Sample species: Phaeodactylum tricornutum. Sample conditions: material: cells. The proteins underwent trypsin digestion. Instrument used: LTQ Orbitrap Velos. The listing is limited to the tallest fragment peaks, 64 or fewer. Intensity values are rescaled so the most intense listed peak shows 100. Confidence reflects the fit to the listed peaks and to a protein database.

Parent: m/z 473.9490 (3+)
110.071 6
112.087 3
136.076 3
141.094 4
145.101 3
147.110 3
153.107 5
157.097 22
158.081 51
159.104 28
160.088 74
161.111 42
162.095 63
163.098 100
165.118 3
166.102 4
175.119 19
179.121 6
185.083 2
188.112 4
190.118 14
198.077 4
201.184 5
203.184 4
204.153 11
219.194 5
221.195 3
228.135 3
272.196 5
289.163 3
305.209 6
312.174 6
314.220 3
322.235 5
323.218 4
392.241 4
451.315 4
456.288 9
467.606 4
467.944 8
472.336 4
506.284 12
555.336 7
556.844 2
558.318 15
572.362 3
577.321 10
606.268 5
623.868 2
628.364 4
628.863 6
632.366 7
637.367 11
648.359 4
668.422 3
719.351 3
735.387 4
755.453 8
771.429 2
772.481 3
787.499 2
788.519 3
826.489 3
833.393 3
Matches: {"[+304.2054]-SNAASLQIRR": "90%"}
Molecular formula: C52[13C]7H106N21[15N]O18
Monoisotopic mass: 1418.8261 Da
Error: -0.6 ppm
Share of listed intensity explained: 14%
Backbone bonds with an ion: 7 of 9
Protein: Small-subunit processome Utp12 domain-containing protein (PHATRDRAFT_47526, B7G3Z5)
Species: Phaeodactylum tricornutum
Explained peaks:
175.12  y1
506.28  b2
577.32  b3
467.94  precursor-H2O+++
755.45  y6-NH3
555.34  y4-NH3
305.21  whole tag
648.36  b4
392.24  b1
735.39  b5
572.36  y4
668.42  y5-NH3
826.49  y7-NH3
112.09  imm. R-NH3
772.48  y6